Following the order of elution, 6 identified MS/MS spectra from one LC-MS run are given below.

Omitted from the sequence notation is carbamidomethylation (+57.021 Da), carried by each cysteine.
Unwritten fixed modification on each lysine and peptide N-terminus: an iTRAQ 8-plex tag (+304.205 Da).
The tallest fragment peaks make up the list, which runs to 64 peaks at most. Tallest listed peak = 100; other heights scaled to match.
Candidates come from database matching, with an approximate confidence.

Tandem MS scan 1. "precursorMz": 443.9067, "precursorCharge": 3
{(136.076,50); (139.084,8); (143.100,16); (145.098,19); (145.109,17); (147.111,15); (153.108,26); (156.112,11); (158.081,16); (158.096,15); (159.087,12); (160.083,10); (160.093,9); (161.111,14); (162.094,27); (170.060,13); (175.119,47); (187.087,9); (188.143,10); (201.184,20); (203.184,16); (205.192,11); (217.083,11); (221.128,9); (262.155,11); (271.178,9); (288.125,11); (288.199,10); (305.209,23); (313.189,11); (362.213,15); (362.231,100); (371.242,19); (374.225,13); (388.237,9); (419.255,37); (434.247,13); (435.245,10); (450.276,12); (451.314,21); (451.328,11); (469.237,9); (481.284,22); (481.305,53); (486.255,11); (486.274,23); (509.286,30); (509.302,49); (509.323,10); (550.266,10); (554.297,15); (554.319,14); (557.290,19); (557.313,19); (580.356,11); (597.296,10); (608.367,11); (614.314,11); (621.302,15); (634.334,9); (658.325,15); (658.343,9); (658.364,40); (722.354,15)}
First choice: GFVTADM[Oxidation]IR
ID confidence: confident, 99%
Share of listed intensity explained: 30%
What each peak is: 362.231 = b1 | 481.305 = a2 | 509.302 = b2 | 175.119 = y1 | 371.242 = y3-CH4SO | 722.354 = y6 | 621.302 = y5 | 608.367 = b3 | 288.199 = y2 | 435.245 = y3 | 550.266 = y4 | 271.178 = y2-NH3

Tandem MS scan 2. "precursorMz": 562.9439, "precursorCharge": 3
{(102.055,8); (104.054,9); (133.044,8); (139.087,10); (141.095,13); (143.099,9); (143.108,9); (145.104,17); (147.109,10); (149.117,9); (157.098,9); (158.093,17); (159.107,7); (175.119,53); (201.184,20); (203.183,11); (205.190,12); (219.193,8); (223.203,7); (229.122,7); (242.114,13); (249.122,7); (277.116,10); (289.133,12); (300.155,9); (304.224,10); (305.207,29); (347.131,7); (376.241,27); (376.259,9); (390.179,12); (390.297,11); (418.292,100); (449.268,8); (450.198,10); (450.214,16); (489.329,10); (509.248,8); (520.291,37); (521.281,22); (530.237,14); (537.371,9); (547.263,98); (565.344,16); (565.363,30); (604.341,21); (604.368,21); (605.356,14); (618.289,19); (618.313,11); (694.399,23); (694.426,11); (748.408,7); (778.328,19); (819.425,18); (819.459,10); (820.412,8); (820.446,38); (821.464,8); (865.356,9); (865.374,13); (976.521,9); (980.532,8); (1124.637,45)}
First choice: IFEQSCAPGSMR
ID confidence: confident, 99%
Share of listed intensity explained: 42%
What each peak is: 418.292 = b1 | 547.263 = y5 | 175.119 = y1 | 565.363 = b2 | 694.399 = b3 | 778.328 = y7 | 158.093 = y1-NH3 | 450.214 = y4 | 530.237 = y5-NH3 | 865.374 = y8 | 242.114 = internal PGS | 289.133 = y2-NH3 | 618.313 = y6 | 390.297 = a1 | 537.371 = a2 | 104.054 = imm. M | 102.055 = imm. E | 133.044 = imm. C(cam)

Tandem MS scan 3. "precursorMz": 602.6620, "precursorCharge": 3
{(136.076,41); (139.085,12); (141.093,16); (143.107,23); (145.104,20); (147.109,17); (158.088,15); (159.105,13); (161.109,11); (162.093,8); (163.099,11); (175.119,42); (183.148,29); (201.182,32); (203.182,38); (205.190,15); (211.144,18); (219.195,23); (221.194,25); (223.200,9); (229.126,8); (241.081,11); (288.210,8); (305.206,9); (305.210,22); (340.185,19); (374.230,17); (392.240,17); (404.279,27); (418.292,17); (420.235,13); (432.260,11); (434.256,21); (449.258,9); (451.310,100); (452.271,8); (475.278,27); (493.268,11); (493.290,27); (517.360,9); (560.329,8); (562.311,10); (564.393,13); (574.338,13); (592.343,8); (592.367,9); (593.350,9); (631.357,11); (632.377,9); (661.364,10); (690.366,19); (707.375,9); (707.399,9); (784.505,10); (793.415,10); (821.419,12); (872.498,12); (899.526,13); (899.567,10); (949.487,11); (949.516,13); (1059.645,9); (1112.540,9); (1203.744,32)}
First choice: EQQMLQIAVATGGR
ID confidence: probable, 90%
Share of listed intensity explained: 17%
What each peak is: 175.119 = y1 | 493.290 = y10²⁺ | 305.210 = intact tag | 434.256 = b1 | 690.366 = b3 | 821.419 = b4 | 872.498 = y9 | 631.357 = y7 | 793.415 = a4 | 562.311 = b2

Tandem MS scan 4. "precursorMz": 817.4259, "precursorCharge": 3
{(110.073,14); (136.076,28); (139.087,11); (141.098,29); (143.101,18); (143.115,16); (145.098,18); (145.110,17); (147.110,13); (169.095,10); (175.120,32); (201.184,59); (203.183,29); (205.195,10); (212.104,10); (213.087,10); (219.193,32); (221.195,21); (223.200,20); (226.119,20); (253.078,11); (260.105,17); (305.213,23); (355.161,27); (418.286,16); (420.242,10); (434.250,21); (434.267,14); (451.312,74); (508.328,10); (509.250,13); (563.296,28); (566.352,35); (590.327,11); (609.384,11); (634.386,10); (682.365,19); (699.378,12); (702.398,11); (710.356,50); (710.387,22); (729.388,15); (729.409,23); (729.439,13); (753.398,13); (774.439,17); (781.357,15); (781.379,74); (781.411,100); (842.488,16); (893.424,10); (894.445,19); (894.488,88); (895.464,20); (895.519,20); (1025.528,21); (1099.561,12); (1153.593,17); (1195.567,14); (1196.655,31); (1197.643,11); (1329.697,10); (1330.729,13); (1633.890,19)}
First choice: EEFAIMQTPAGELYDK
ID confidence: confident, 99%
Share of listed intensity explained: 43%
What each peak is: 781.411 = b4 | 894.488 = b5 | 451.312 = y1 | 710.356 = b3 | 566.352 = y2 | 1196.655 = y8 | 136.076 = imm. Y | 563.296 = b2 | 355.161 = internal PAGE | 305.213 = intact tag | 729.409 = y3 | 434.250 = b1 | 1025.528 = b6 | 226.119 = internal PAG | 682.365 = a3 | 1153.593 = b7 | 842.488 = y4

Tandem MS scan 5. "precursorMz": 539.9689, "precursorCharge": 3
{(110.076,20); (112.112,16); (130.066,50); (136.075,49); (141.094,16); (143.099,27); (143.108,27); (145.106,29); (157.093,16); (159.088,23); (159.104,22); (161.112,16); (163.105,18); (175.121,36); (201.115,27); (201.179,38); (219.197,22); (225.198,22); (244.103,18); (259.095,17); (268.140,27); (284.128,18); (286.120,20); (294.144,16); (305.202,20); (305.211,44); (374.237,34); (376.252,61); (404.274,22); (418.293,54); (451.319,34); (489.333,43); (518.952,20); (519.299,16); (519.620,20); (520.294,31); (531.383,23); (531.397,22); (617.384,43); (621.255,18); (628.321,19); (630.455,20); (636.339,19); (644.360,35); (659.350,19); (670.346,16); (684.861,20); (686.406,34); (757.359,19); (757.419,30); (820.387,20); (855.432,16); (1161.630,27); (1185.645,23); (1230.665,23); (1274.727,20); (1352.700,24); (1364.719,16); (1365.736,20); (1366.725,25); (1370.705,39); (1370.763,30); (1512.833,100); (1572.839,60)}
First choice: ALQFPPEGWLR
ID confidence: probable, 90%
Share of listed intensity explained: 13%
What each peak is: 376.252 = b1 | 305.211 = intact tag | 489.333 = b2 | 617.384 = b3 | 175.121 = y1

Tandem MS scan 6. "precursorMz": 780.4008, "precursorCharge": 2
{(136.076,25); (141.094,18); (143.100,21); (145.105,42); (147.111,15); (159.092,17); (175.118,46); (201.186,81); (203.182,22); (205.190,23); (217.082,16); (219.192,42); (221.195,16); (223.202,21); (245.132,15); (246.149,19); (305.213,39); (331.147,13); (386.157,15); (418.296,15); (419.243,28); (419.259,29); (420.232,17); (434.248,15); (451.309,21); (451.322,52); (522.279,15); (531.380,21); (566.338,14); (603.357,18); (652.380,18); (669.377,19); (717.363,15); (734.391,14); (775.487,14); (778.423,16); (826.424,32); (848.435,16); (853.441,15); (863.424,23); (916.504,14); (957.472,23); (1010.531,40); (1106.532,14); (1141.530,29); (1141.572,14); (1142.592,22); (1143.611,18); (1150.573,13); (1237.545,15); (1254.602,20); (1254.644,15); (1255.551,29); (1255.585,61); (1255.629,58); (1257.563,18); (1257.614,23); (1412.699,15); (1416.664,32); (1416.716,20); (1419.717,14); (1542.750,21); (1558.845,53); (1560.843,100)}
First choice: NMFEMPFLAR
ID confidence: probable, 90%
Share of listed intensity explained: 14%
What each peak is: 175.118 = y1 | 1010.531 = y8 | 305.213 = intact tag | 419.259 = b1 | 669.377 = a3 | 603.357 = y5 | 717.363 = y6-NH3 | 734.391 = y6 | 1141.572 = y9

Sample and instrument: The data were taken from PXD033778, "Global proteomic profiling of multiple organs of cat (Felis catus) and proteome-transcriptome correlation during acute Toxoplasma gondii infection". The biological source of the sample is Felis catus. Experimental condition: time: 7 days post-infection. The digestion used trypsin. Run on TripleTOF 5600.